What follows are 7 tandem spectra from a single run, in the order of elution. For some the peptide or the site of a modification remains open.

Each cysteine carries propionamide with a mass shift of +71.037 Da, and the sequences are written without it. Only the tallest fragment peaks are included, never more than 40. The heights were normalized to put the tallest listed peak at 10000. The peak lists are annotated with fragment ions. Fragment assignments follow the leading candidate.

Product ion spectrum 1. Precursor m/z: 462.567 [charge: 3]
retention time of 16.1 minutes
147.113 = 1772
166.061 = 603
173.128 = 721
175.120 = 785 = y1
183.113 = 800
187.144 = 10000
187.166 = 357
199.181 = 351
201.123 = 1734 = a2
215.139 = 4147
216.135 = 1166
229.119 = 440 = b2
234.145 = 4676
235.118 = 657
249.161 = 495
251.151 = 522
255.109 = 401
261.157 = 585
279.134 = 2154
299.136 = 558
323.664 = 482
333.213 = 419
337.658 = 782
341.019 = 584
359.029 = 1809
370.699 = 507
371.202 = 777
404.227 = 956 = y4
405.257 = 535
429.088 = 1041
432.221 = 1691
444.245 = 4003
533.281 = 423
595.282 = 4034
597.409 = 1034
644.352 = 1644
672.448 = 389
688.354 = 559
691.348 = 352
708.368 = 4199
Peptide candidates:
1. EVTVECHIAGTR: 55%

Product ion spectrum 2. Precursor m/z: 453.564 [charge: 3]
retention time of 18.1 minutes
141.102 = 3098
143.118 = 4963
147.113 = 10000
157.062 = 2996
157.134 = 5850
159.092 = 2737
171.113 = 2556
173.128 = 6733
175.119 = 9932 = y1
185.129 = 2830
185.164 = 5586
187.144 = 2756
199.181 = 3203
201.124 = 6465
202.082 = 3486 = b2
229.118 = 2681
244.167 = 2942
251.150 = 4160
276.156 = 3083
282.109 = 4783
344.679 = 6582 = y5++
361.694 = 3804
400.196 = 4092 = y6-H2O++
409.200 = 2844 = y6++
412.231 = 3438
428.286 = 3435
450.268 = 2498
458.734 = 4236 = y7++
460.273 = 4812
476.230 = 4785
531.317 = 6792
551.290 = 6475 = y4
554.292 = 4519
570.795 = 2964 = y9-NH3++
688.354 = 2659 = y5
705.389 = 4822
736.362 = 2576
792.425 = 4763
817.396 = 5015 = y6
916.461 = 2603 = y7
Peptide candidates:
1. SNQLVEHFTQR: 99%
Modified residues: none

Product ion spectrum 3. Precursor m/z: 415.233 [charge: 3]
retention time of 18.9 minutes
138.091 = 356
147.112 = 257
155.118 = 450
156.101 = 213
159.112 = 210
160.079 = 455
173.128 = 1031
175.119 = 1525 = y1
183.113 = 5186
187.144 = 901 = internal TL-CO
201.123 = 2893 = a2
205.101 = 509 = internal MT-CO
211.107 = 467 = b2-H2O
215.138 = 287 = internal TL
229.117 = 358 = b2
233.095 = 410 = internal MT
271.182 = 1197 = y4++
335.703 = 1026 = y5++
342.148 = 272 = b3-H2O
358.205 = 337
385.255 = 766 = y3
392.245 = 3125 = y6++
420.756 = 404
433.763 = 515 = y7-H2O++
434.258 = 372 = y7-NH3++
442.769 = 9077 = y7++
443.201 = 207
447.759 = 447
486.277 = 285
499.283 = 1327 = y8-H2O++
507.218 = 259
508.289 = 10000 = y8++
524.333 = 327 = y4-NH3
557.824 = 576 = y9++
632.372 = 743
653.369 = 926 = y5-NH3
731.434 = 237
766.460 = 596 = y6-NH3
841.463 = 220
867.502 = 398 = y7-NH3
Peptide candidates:
1. EVMTLERPLR: 99%
Modified residues: none

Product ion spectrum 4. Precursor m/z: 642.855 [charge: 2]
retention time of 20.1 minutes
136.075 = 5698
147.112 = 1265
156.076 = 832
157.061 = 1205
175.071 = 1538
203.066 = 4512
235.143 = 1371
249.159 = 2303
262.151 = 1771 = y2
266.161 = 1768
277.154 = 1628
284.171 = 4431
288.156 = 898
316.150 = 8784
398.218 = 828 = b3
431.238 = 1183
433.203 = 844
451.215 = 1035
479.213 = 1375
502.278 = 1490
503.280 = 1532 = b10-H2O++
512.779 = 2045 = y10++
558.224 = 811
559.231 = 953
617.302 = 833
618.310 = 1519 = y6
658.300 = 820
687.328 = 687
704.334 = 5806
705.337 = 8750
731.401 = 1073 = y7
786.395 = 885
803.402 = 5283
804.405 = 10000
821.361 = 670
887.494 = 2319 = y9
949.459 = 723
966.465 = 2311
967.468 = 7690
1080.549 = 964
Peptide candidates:
1. FLHGVIVAADSR: 90%
Modified residues: none
Probably mixed in: SDLYVSDAFHK/2 at m/z 641.31, with 147.112 is y1, 203.066 is b2, 284.171 is y2, 316.150 is b3, 431.238 is y3, 479.213 is b4, 502.278 is y4, 617.302 is y5, 704.334 is y6, 803.402 is y7, 966.465 is y8

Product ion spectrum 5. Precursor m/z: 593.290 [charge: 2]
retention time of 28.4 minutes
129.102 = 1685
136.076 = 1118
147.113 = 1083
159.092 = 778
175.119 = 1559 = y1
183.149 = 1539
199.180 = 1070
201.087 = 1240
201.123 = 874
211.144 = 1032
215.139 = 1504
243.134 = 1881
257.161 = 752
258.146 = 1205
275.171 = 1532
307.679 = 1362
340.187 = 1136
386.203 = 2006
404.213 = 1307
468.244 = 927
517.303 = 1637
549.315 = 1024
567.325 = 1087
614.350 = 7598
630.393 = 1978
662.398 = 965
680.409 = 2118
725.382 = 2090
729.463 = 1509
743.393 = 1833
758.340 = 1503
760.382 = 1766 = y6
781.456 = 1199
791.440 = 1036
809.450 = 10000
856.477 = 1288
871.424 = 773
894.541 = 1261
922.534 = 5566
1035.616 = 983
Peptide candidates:
1. (-17.03)-QNSLDEDLIR: 60%
Probably mixed in: EIRPALELLEPIEQK/3 at m/z 593.34, with 147.113 is y1, 243.134 is b2, 275.171 is y2, 404.213 is y3, 567.325 is b5, 614.350 is y5, 680.409 is b6, 743.393 is y6, 809.450 is b7, 856.477 is y7, 922.534 is b8, 1035.616 is b9

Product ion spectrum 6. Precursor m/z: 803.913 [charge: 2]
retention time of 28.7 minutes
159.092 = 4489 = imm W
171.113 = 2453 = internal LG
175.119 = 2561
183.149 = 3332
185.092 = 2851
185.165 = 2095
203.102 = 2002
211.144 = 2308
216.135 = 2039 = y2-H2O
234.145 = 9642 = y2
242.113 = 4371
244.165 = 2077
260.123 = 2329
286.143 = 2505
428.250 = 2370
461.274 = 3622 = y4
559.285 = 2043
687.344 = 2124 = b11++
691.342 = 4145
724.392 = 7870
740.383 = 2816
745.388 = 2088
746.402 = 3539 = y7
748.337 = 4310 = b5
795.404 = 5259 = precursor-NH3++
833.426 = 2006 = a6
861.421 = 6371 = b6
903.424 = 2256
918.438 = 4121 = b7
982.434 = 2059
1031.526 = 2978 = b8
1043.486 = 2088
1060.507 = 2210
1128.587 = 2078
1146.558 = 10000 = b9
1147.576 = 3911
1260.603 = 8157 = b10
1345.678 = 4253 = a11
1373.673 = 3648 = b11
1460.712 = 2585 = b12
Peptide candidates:
1. REEFWLGLDNLSK: 99%
Modified residues: none

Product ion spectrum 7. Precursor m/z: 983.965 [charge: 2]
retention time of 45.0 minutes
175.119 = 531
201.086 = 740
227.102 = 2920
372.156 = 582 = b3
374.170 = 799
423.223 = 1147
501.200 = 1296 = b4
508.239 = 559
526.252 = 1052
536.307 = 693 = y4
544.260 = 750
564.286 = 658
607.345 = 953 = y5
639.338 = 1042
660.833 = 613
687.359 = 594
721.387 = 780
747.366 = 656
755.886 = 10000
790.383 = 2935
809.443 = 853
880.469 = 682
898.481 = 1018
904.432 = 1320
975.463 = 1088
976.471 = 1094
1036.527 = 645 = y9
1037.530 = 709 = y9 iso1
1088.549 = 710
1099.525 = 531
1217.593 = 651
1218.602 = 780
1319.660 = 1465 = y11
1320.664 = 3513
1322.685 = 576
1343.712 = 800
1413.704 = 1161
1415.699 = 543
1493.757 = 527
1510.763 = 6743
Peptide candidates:
1. (-17.03)-QYPEFPWSDVQAEIFK: 90%
Modified residues: cyclisation to pyroglutamate on the N-terminus
Probably mixed in: EAIETIVAAMSNLVPPVELANPENQFR/3 at m/z 984.84, with 175.119 is y1, 201.086 is b2, 544.260 is b5, 564.286 is y4, 790.383 is y6, 904.432 is y7, 975.463 is y8, 1088.549 is y9, 1217.593 is y10, 1413.704 is y12, 1510.763 is y13

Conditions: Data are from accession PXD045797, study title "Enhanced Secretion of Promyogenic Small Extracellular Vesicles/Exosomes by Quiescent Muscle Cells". The sample under study is from Mus musculus. Sample details: strain: C2C12A2 myoblast subclone; material: small extracellular vesicles (exosomes) from culture supernatant; extract: ultracentrifugation exosome pellet, SDS-PAGE in-gel trypsin digest. Enzymatic digestion was performed using trypsin. The mass spectrometer used was Orbitrap Exploris 240, with HCD as the fragmentation method.